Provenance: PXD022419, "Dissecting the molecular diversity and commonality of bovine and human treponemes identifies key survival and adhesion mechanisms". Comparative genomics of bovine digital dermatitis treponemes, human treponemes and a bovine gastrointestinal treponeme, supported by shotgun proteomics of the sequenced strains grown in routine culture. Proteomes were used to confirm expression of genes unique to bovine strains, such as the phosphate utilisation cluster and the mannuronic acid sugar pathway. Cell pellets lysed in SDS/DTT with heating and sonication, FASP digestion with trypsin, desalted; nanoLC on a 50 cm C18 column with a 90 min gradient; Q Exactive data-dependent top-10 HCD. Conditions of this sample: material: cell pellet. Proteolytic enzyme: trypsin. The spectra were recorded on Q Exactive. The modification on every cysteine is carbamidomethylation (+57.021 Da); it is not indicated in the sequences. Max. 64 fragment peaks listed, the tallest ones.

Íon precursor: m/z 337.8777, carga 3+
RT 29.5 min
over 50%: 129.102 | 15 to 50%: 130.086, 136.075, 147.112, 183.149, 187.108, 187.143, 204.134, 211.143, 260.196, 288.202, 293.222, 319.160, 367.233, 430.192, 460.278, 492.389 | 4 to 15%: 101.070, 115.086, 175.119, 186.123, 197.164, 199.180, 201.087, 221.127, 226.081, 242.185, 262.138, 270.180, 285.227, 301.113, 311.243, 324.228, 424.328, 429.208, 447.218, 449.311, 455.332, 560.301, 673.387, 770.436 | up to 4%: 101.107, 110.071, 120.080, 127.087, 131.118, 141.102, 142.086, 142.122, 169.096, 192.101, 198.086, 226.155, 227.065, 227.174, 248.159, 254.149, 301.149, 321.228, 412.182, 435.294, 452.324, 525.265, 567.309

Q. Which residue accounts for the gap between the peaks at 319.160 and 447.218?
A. The separation is 128.058, consistent with glutamine (Q) at residue mass 128.059.

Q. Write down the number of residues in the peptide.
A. It has 9 residues.

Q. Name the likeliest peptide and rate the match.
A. {"IKPLLQDGK": "99%"}

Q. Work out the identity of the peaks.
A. 101.070 (immonium Q) | 101.107 (immonium K) | 129.102 (y(1)-H2O) | 130.086 (y(1)-NH3) | 147.112 (y(1)) | 186.123 (y(2)-H2O) | 187.108 (y(2)-NH3) | 204.134 (y(2)) | 242.185 (b(2)) | 301.113 (internal QDG) | 301.149 (y(3)-H2O) | 311.243 (a(3)) | 319.160 (y(3)) | 321.228 (b(3)-H2O) | 324.228 (internal PLL) | 424.328 (a(4)) | 429.208 (y(4)-H2O) | 430.192 (y(4)-NH3) | 435.294 (b(4)-NH3) | 447.218 (y(4)) | 452.324 (b(4)) | 560.301 (y(5)) | 567.309 (internal PLLQD) | 673.387 (y(6)) | 770.436 (y(7))

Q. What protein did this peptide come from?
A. Ribosome-binding ATPase YchF (ychF, A0A1H9G1Q9, Treponema bryantii), residues 178 to 186 (shared; other genes: 1).

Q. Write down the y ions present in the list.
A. y1, y2, y3, y4, y5, y6 and y7.